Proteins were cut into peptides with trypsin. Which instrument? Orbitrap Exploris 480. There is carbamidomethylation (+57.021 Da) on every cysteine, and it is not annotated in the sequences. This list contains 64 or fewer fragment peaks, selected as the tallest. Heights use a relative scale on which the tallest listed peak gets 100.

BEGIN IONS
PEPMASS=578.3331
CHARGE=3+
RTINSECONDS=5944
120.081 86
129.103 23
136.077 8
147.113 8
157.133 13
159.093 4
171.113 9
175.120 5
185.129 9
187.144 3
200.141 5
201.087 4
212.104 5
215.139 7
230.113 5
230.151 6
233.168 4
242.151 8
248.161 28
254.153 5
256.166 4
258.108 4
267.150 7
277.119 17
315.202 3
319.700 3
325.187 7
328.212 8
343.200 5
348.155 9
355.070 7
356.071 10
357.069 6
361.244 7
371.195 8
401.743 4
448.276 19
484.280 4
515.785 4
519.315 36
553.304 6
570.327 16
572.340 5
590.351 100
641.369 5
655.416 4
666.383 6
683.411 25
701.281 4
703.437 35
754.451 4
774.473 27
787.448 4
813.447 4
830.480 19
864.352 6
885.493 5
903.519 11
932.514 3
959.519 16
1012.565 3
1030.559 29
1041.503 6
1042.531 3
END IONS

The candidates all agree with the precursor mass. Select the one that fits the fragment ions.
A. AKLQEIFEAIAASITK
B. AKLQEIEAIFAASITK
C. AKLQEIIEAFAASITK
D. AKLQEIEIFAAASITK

Select A (AKLQEIFEAIAASITK).

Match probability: 99%
Explained peaks: 120.081 imm(F); 129.103 y_1-H2O+; 147.113 y_1+; 157.133 int. AI-CO; 185.129 int. AI; 187.144 int. IT-CO; 200.141 b_2+; 201.087 int. EA; 212.104 int. AAS-H2O; 215.139 int. IT; 230.113 int. AAS; 230.151 y_2-H2O+; 242.151 int. LQ; 248.161 y_2+; 256.166 int. AIA; 258.108 int. QE; 277.119 int. FE; 343.200 int. IAAS; 348.155 int. FEA; 361.244 y_3+; 371.195 int. LQE; 448.276 y_4+; 484.280 int. LQEI; 515.785 b_9++; 519.315 y_5+; 553.304 b_5-NH3+; 570.327 b_5+; 590.351 y_6+; 655.416 a_6+; 666.383 b_6-NH3+; 683.411 b_6+; 703.437 y_7+; 774.473 y_8+; 813.447 b_7-NH3+; 830.480 b_7+; 903.519 y_9+; 959.519 b_8+; 1030.559 b_9+